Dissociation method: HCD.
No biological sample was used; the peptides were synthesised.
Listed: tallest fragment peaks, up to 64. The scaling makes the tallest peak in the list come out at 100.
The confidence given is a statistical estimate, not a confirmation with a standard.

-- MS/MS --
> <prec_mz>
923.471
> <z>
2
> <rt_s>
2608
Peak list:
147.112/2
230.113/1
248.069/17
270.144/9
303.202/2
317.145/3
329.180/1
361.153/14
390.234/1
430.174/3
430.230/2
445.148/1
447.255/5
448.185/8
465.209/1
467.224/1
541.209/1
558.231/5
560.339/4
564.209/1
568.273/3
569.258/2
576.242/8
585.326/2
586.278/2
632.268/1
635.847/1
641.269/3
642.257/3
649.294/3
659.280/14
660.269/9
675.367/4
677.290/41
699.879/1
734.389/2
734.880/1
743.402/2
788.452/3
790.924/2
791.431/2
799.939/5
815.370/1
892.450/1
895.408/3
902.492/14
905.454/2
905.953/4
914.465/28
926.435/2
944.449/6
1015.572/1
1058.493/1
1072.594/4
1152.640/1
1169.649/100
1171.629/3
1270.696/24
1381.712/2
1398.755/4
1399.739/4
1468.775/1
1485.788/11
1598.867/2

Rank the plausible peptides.
SC(+57.02)ISQTPGINLDLGSGVK (firm)

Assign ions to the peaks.
147.112 y1
303.202 y3
390.234 y4
447.255 y5
560.339 y6
675.367 y7
788.452 y8
902.492 y9
1015.572 y10
1072.594 y11
1169.649 y12
585.326 y12^2+
1270.696 y13
635.847 y13^2+
1398.755 y14
699.879 y14^2+
1485.788 y15
743.402 y15^2+
1598.867 y16
799.939 y16^2+
248.069 b2
361.153 b3
448.185 b4
576.242 b5
677.290 b6
944.449 b9
1058.493 b10
430.230 y5-NH3
734.389 y15-H2O^2+
734.880 y15-NH3^2+
791.431 y16-NH3^2+
430.174 b4-H2O
558.231 b5-H2O
659.280 b6-H2O
660.269 b6-NH3
926.435 b9-H2O
649.294 a6
914.465 p-H2O^2+
230.113 internal-QT
317.145 internal-SQT
329.180 internal-ISQ

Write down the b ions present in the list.
b2, b3, b4, b5, b6, b9 and b10.

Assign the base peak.
m/z 1169.649, ion y12, the last 12 residues (PGINLDLGSGVK), charge 1+.